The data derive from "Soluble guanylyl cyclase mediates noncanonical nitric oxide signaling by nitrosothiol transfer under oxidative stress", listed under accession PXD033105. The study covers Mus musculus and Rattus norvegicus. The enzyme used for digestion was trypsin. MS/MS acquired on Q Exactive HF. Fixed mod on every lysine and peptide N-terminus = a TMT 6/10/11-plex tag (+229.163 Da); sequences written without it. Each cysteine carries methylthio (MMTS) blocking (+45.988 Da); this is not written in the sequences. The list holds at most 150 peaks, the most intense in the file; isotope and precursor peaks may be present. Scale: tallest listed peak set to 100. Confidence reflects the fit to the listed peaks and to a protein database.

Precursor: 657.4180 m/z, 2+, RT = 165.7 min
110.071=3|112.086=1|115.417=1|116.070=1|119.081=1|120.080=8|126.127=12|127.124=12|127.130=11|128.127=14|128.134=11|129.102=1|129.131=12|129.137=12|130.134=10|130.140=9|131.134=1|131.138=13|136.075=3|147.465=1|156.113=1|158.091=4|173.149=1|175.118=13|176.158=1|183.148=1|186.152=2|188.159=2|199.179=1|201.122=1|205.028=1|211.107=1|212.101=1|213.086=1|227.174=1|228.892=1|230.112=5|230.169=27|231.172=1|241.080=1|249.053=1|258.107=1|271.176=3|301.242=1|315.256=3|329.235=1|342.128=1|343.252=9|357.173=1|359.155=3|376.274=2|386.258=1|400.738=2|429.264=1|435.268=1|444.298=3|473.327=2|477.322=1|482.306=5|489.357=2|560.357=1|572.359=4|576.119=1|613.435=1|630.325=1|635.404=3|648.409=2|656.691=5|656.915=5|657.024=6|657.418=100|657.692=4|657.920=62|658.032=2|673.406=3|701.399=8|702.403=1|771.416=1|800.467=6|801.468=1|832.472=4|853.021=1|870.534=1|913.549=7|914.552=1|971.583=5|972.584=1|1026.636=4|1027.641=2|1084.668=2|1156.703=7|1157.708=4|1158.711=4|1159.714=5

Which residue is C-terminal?
R (arginine).

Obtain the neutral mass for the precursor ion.
1312.821 Da, found by subtracting 1.00728 from the m/z and multiplying the difference by 2.

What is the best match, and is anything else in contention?
LTQEVLLLR
Certainty: 0.99
Alternatives: none

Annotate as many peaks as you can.
175.12 y1
613.44 y5
870.53 y7
971.58 y8
343.25 b1
444.30 b2
572.36 b3
701.40 b4
800.47 b5
913.55 b6
1026.64 b7
158.09 y1-NH3
271.18 y2-NH3
315.26 a1
673.41 a4
648.41 precursor-H2O²⁺
657.42 precursor²⁺
357.17 QEV internal
359.16 TQE internal
112.09 R-NH3 immonium
230.17 intact tag
126.13 reporter ion
127.12 reporter ion
127.13 reporter ion
128.13 reporter ion
128.13 reporter ion
129.13 reporter ion
129.14 reporter ion
130.13 reporter ion
130.14 reporter ion
131.13 reporter ion
131.14 reporter ion
231.17 intact tag+i
657.92 precursor²⁺+i
702.40 b4+i
801.47 b5+i
914.55 b6+i
972.58 y8+i
1027.64 b7+i